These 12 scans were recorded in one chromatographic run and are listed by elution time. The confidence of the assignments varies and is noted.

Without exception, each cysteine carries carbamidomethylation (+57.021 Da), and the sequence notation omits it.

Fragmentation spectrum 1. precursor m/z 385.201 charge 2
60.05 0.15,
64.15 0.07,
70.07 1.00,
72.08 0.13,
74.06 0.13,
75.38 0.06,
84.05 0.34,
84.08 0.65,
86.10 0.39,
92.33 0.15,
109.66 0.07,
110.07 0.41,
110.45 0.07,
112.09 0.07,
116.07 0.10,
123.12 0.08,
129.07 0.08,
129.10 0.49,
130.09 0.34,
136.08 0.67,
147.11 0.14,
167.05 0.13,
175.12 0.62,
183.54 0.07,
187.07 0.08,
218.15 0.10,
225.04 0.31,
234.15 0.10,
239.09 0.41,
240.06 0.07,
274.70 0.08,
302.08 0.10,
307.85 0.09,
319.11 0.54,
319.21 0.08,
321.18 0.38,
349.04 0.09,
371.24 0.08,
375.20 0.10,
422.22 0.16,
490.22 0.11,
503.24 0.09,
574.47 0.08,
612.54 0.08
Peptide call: no reliable match

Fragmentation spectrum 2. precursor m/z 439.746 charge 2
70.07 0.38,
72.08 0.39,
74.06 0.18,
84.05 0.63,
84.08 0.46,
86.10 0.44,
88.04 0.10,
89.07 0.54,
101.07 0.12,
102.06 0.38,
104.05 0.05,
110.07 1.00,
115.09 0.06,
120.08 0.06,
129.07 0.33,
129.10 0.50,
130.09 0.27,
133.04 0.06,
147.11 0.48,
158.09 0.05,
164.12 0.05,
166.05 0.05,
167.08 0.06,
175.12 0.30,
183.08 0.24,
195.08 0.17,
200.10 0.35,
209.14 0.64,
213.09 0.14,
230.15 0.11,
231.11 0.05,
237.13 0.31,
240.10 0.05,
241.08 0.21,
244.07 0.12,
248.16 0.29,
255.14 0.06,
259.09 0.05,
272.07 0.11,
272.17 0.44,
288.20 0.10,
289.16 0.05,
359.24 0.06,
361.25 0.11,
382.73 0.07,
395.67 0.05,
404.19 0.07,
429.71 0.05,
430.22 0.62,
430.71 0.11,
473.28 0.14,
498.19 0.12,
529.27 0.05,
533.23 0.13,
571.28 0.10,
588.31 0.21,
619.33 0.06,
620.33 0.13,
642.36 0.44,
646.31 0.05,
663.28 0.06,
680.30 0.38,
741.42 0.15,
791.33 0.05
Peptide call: unknown

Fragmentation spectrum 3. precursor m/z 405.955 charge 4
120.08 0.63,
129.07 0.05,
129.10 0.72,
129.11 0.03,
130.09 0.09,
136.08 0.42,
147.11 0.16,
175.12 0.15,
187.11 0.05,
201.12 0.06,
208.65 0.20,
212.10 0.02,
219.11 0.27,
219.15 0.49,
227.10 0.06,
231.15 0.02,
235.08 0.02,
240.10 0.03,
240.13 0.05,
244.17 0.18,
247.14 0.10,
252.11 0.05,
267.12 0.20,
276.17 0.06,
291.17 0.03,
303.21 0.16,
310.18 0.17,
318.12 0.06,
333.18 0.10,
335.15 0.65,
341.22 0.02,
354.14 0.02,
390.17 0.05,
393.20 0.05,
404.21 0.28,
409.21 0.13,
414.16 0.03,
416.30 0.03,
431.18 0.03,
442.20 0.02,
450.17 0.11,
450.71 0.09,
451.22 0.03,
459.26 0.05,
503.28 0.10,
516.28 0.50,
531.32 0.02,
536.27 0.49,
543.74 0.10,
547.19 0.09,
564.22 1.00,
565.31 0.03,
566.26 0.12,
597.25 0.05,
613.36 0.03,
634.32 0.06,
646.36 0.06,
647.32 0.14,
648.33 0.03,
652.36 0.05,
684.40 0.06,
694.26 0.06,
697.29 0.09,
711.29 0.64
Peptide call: none found

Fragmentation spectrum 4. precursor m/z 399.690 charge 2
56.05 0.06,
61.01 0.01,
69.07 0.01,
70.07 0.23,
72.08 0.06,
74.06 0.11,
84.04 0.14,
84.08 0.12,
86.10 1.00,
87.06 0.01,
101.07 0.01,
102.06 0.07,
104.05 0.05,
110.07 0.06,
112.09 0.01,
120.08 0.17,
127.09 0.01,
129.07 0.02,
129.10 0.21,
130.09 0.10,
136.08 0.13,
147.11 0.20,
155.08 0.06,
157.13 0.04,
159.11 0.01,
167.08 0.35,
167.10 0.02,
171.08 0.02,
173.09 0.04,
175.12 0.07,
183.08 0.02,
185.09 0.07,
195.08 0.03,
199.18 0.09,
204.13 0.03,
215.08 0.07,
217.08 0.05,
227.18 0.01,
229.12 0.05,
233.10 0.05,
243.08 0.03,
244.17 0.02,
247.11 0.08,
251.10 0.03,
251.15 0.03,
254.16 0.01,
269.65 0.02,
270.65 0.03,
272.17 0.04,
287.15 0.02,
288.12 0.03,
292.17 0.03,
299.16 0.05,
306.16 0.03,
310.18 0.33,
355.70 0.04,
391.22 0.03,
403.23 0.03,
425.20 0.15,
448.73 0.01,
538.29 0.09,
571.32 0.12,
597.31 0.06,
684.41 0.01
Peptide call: unknown

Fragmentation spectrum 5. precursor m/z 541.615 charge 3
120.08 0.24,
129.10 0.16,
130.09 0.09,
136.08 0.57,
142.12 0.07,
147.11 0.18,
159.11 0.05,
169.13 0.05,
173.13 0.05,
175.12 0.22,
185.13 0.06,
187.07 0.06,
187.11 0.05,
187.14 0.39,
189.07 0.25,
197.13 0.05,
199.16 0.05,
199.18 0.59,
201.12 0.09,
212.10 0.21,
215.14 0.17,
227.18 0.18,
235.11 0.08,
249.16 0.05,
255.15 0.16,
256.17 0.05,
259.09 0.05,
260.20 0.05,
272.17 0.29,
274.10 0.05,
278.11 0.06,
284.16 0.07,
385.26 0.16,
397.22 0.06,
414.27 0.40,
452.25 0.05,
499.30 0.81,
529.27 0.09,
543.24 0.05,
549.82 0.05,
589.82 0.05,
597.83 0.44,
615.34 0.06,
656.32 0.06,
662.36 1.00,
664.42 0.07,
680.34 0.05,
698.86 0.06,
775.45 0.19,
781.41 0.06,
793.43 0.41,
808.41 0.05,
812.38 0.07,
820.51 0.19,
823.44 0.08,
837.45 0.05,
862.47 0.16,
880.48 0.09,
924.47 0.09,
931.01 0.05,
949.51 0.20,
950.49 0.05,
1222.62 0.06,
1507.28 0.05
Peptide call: LTSVSGESSLYNLPR (good, 90%)
Peak labels: 175.12 y_1, 272.17 y_2, 385.26 y_3, 499.30 y_4, 662.36 y_5, 775.45 y_6, 862.47 y_7, 949.51 y_8, 215.14 b_2, 255.15 y_2-NH3, 197.13 b_2-H2O, 284.16 b_3-H2O, 656.32 b_7-H2O, 187.14 a_2, 159.11 internal-SV-CO, 173.13 internal-SL-CO, 187.07 internal-GE, 187.11 internal-SV, 201.12 internal-SL, 274.10 internal-SGE, 278.11 internal-YN, 136.08 imm Y

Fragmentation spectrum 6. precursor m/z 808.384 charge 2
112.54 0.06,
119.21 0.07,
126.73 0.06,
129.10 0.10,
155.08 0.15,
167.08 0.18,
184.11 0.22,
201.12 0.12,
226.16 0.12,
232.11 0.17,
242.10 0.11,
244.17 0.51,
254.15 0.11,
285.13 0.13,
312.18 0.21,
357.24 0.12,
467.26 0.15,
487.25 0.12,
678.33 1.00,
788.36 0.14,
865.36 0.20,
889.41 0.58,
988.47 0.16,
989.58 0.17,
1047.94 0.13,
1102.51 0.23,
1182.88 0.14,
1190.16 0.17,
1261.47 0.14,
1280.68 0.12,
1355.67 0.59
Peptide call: unknown

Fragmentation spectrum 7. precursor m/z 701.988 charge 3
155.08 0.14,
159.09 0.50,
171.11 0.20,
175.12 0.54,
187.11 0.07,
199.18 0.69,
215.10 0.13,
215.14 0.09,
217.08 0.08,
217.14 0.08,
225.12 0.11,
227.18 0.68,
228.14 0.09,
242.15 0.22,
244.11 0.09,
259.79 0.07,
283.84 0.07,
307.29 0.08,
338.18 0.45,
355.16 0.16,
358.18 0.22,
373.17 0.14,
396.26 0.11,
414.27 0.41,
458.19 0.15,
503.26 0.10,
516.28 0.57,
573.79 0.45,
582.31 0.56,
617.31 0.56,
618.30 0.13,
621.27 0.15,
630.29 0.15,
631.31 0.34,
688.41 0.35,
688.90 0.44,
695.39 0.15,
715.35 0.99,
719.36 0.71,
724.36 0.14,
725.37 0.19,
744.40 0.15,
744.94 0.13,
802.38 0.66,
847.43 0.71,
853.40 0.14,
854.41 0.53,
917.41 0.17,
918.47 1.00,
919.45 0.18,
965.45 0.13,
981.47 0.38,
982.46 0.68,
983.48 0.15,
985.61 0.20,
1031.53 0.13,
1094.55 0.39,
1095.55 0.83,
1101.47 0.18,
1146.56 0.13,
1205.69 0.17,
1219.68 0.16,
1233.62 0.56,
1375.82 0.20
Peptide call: ASWGLQDSPGSTDSPWQER (good, 90%)
Peak labels: 175.12 y_1, 618.30 y_4, 715.35 y_5, 358.18 y_5 2+, 917.41 y_7, 630.29 y_11 2+, 159.09 imm W

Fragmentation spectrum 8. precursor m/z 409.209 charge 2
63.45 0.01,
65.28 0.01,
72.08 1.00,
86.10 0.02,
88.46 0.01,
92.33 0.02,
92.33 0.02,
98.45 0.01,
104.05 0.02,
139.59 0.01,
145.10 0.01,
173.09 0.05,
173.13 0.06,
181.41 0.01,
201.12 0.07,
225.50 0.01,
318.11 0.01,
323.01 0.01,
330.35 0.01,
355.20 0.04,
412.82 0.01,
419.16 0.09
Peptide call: unidentified

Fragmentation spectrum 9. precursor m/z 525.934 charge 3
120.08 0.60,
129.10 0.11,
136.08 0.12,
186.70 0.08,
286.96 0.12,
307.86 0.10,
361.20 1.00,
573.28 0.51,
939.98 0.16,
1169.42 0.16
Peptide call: YDDVLINGLPDWR (tentative, 60%)
Peak labels: 361.20 y_2, 573.28 y_4, 136.08 imm Y

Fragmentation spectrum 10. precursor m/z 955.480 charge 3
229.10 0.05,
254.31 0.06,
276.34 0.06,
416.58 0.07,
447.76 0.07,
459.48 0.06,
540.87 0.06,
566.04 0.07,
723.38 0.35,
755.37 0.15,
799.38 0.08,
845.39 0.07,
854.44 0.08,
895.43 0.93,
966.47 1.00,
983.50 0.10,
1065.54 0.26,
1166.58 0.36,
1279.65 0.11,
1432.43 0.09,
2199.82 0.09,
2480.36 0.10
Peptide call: unknown

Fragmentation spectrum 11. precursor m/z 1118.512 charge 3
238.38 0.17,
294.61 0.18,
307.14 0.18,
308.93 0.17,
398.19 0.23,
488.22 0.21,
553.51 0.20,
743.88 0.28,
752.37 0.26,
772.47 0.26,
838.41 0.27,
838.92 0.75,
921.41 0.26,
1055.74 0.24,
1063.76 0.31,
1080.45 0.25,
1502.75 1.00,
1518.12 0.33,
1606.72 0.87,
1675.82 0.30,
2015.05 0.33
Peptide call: no confident match

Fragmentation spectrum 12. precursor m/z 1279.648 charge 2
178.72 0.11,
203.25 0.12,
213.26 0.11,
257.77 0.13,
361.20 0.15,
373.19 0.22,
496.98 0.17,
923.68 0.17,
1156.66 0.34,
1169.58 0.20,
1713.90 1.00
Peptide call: LMQLTEEPQNSMPDIIIWMIR (tentative, 60%)
Peak labels: 1156.66 y_9, 1713.90 y_14, 373.19 b_3

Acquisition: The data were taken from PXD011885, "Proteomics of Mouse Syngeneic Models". Sample organism: Mus musculus. Recorded for this sample: strain: LLCsr; tumor type: lung cancer; extract: membrane-enriched fraction. Digestion protease: trypsin. Instrument: Q Exactive, HCD.